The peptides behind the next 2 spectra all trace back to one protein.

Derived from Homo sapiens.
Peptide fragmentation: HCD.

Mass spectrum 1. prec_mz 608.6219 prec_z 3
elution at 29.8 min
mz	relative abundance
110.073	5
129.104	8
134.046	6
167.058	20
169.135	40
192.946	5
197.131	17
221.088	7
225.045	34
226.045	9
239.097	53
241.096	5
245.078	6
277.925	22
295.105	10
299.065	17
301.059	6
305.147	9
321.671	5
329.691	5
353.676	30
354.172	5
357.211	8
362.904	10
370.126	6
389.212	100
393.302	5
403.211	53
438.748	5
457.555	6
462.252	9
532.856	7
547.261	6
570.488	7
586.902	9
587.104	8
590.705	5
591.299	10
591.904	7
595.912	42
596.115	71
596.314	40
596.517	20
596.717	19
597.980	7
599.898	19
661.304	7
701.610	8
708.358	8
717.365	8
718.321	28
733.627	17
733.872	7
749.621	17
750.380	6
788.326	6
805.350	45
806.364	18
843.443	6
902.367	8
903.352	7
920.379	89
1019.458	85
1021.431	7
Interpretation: GPVHAM[+15.9949]PVVDSGNRQED
How sure: 99%
Peak identities: {"imm H": 110.073, "y1": 134.046, "y2-H2O": 245.078, "b6++": 305.147, "b7++": 353.676, "b8++": 403.211, "b5": 462.252, "y4": 547.261, "y5": 661.304, "b14-H2O++": 708.358, "b14++": 717.365, "y6": 718.321, "y7-NH3": 788.326, "y7": 805.350, "y8-H2O": 902.367, "y8-NH3": 903.352, "y8": 920.379, "y9": 1019.458}

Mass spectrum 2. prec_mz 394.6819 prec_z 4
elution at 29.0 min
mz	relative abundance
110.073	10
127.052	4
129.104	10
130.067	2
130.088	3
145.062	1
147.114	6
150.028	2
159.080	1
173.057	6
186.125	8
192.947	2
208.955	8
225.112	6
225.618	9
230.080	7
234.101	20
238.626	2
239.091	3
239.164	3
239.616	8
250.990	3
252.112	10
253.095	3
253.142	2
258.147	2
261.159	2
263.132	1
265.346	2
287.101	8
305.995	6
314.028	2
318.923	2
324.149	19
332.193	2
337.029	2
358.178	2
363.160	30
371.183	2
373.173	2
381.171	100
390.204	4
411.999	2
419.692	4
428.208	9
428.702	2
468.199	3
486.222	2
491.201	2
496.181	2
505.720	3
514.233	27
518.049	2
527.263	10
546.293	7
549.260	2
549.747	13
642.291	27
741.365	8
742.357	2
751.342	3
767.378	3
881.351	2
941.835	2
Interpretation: HWGPAGDNVDHNEK
How sure: 99%
Peak identities: {"imm H": 110.073, "y1-H2O": 129.104, "y2-NH3++": 130.067, "y1-NH3": 130.088, "int GD-CO": 145.062, "y1": 147.114, "int GD": 173.057, "int DN": 230.080, "b4++": 239.616, "int HN": 252.112, "int DH": 253.095, "y2-H2O": 258.147, "int GDN": 287.101, "b2": 324.149, "b3-H2O": 363.160, "y6++": 371.183, "y3-NH3": 373.173, "b3": 381.171, "y3": 390.204, "y7-NH3++": 419.692, "y7++": 428.208, "int DHNE": 496.181, "y9-NH3++": 505.720, "y9++": 514.233, "y4": 527.263, "b5": 549.260, "y10++": 549.747, "y5": 642.291, "y6": 741.365}

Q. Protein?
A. PDCD10 and GCKIII kinases-associated protein 1 (PGCKA1, Q8IY42).

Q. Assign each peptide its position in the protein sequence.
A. HWGPAGDNVDHNEK (191-204), GPVHAMPVVDSGNRQED (259-275).

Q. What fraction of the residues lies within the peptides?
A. In residues: 31 of 314, or 10%.